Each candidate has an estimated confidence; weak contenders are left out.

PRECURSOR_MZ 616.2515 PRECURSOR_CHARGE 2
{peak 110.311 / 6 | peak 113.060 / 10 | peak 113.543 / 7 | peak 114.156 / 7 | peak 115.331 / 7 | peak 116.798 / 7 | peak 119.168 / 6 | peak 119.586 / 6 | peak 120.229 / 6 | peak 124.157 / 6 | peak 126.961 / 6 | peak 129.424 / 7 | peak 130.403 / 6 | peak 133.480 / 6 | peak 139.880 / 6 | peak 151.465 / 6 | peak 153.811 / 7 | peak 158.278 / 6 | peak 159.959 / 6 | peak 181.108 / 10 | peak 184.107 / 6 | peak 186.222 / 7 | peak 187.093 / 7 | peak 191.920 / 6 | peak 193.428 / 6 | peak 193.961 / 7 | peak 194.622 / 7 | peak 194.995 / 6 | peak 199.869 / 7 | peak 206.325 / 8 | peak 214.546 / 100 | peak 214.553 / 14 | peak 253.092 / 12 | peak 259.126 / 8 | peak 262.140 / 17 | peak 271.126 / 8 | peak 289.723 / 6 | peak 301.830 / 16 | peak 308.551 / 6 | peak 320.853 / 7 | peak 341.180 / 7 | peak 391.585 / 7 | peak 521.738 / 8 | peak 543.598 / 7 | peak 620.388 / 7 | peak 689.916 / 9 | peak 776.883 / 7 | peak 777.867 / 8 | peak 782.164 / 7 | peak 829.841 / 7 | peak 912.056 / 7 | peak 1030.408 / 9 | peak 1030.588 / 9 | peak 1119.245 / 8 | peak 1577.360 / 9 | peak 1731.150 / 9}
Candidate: no confident match

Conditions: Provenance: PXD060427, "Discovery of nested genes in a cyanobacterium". The biological source of the sample is Synechocystis sp. PCC 6803. The sample: strain: PCC 6803 wild type; material: cells; genotype: wild type carrying rhamnose-inducible FLAG-tagged protein plasmid; medium: CD medium, high-density cultivation; time: 24 h after rhamnose induction; extract: anti-FLAG co-immunoprecipitation eluate. The sample was digested using trypsin. Instrument used: Q Exactive HF. Fragment peaks have been charge-reduced to 1+ wherever their charge could be determined.